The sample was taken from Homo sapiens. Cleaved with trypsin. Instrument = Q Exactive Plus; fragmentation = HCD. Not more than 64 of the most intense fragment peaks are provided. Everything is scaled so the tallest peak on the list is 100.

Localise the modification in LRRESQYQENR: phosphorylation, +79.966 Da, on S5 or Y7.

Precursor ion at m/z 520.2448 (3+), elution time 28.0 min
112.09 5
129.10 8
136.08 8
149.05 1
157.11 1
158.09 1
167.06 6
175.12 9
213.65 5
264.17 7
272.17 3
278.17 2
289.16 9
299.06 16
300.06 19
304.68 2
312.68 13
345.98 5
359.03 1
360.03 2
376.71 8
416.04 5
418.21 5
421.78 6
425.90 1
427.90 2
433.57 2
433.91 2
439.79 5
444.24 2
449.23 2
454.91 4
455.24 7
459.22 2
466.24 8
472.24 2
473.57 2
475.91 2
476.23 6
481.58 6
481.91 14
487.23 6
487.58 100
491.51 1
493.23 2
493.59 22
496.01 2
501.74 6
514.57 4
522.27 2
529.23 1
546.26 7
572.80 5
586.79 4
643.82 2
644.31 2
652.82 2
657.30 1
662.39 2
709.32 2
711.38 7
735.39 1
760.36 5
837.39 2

Site: S5. Peptide: LRRES[+79.9663]QYQENR. S5, not Y7, is consistent with y5 at 709.32 and y6 at 837.39.

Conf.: 99%
Fragment matches: 175.12 = y1 | 289.16 = y2 | 418.21 = y3 | 546.26 = y4 | 709.32 = y5 | 837.39 = y6 | 213.65 = b3^2+ | 278.17 = b4^2+ | 157.11 = y1-H2O | 158.09 = y1-NH3 | 529.23 = y4-NH3 | 312.68 = b5-H3PO4^2+ | 376.71 = b6-H3PO4^2+ | 522.27 = b8-H3PO4^2+ | 586.79 = b9-H3PO4^2+ | 643.82 = b10-H3PO4^2+ | 487.58 = prec-H3PO4^3+ | 514.57 = prec-NH3^3+ | 112.09 = Imm-R-NH3 | 136.08 = Imm-Y